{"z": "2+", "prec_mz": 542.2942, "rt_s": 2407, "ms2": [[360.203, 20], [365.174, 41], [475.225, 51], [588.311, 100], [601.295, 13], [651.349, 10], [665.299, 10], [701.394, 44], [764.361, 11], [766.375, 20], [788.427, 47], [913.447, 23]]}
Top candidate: (-17.03)-QALSLIDNAR (confidence 99%)
Formula: C46H78N14O16
Calculated mass: 1082.5720 Da
Bonds covered: 5 of 9
Observed mass: 1082.574 Da
Stretches of unproven order: Q1-L3, N8-R10
Assignments: y_5 (588.311) | y_4 (475.225) | y_7 (788.427) | y_6 (701.394) | y_3 (360.203)

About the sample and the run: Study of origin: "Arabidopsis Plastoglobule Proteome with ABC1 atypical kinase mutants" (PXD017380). organism=Arabidopsis thaliana. Sample conditions: strain: Col-0; time: 2.5 weeks growth; medium: soil, 16 hour photoperiod. The protease here was trypsin. Note that the instrument was Q Exactive.